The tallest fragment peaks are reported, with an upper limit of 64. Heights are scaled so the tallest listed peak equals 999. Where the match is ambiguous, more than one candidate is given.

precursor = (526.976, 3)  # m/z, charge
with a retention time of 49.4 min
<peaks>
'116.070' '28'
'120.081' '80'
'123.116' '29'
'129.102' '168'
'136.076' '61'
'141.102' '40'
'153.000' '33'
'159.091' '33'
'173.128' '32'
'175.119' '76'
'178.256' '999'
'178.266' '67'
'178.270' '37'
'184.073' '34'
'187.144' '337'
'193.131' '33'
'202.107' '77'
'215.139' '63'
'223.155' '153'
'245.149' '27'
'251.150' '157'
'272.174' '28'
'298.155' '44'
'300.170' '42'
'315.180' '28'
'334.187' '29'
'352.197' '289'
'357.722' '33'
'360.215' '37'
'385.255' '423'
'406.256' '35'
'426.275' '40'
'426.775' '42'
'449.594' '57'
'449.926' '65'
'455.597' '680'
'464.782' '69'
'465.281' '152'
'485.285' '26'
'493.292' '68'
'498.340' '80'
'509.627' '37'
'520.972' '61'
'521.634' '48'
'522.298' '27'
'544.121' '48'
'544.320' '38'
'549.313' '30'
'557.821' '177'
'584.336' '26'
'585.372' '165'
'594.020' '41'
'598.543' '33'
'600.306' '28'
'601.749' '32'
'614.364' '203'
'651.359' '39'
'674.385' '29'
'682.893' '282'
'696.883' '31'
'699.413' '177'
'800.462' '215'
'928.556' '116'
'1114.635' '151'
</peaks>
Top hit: TLHIWKTNSLPLR 70%; TIHIWKTNSLPLR 25%
Neutral mass: 1577.906 Da
Explained peaks for the leading candidate: 175.119 -> y1; 385.255 -> y3; 193.131 -> y3^2; 498.340 -> y4; 585.372 -> y5; 699.413 -> y6; 800.462 -> y7; 928.556 -> y8; 464.782 -> y8^2; 1114.635 -> y9; 557.821 -> y9^2; 614.364 -> y10^2; 682.893 -> y11^2; 455.597 -> y11^3; 493.292 -> y12^3; 215.139 -> b2; 352.197 -> b3; 465.281 -> b4; 651.359 -> b5; 549.313 -> y9-NH3^2; 674.385 -> y11-NH3^2; 334.187 -> b3-H2O; 187.144 -> a2; 520.972 -> precursor-H2O^3; 223.155 -> int LH-CO; 251.150 -> int LH; 272.174 -> int IW-CO; 300.170 -> int IW; 315.180 -> int WK; 159.091 -> imm(W)

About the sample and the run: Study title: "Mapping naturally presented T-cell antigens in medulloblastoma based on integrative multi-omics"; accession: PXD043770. In terms of species, the sample is from Homo sapiens. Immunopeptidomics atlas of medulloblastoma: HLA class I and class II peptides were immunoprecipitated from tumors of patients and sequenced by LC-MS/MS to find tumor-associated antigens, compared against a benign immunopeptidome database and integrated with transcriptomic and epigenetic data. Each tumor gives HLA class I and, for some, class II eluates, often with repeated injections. Recorded for this sample: material: brain tumor tissue; clinical group: medulloblastoma; extract: HLA class II immunoprecipitation (Tü39 and L243). These are peptides measured without any protease digest. Data were collected with HCD fragmentation on Orbitrap Fusion Lumos.